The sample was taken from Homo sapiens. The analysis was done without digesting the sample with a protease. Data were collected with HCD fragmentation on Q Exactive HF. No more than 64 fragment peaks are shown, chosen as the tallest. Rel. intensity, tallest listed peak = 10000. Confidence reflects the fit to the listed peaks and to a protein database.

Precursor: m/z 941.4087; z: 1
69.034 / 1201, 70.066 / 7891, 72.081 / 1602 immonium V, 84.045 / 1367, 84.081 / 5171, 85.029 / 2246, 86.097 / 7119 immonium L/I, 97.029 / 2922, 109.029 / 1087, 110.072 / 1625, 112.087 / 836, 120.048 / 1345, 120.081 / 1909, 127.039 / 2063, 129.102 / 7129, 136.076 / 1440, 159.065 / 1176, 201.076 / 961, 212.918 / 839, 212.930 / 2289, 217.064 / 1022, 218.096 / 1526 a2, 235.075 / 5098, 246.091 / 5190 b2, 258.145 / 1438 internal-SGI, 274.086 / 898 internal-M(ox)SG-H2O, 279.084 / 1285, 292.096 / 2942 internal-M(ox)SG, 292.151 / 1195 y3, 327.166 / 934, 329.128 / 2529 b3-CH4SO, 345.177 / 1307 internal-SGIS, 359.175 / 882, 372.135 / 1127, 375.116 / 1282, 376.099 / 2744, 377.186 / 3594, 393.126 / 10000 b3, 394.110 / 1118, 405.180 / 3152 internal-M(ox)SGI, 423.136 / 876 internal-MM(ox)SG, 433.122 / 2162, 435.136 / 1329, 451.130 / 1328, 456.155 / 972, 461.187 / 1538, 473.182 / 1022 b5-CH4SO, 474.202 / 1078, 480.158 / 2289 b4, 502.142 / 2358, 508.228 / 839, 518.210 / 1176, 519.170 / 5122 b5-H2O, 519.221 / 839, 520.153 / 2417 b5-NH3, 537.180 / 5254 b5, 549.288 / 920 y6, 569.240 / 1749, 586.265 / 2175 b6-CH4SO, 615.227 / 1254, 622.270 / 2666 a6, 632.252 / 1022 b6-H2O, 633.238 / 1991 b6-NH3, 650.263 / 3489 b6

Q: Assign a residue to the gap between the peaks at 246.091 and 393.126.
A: Delta = 147.035; match: methionine (M) with oxidation (residue mass 147.035).

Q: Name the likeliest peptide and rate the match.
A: NMM(ox)SGISSV
Reliability: 98%

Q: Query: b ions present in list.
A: b2, b3, b4, b5 and b6.